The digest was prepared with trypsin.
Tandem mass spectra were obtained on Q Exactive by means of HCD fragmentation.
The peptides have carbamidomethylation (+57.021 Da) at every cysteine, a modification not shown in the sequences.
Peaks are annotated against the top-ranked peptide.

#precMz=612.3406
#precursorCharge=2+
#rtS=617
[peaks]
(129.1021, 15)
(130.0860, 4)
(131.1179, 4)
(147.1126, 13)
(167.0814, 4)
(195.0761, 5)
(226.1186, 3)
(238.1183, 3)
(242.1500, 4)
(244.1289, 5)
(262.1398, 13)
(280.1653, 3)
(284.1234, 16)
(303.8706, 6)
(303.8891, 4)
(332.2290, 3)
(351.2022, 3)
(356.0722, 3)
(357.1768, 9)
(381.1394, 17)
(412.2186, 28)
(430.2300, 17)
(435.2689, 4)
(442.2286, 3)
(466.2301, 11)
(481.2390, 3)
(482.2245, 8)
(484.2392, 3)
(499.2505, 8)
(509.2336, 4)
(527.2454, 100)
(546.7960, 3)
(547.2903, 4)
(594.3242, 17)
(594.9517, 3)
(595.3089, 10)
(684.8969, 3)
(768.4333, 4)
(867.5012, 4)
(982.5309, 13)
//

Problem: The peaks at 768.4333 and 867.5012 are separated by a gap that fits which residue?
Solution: Here the gap is 99.0679, a match for valine (V) with its residue mass of 99.0684.

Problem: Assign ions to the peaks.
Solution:
y1 147.1126
y3 332.2290
y7 768.4333
y8 867.5012
y9 982.5309
b2 242.1500
b3 357.1768
y1-H2O 129.1021
y1-NH3 130.0860
y10-H2O++ 546.7960
y10-NH3++ 547.2903
b9-H2O++ 466.2301

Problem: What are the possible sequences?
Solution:
  LQDVHVAEGKK, near certain